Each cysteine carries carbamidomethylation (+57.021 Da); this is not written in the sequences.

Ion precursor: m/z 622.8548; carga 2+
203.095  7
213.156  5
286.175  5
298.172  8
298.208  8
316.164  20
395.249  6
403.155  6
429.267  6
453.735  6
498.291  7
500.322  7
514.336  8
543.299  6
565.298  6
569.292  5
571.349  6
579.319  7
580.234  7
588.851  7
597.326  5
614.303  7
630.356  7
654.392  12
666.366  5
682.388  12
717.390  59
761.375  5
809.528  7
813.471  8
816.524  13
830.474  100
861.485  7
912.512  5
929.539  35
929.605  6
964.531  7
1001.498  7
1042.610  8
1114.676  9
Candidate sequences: {"MALVLSSPLWK": 0.99}
Mods: none; Calculated mass: 1243.6999 Da; Mass error: -3.9 ppm; Matched intensity: 54%; Species: Homo sapiens; Order taken from the database: M1-A2, S7-L9, W10-K11
Ion assignments: 213.156 -> LV internal; 298.172 -> SPL internal; 316.164 -> b3; 597.326 -> b6-H2O; 630.356 -> y5; 717.390 -> y6; 830.474 -> y7; 912.512 -> b9; 929.539 -> y8; 1042.610 -> y9

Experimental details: The sample was prepared from Homo sapiens. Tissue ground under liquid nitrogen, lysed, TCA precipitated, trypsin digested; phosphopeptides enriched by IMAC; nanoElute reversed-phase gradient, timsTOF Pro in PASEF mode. Recorded for this sample: material: esophagogastric junction tissue. Digestion of the proteins employed trypsin.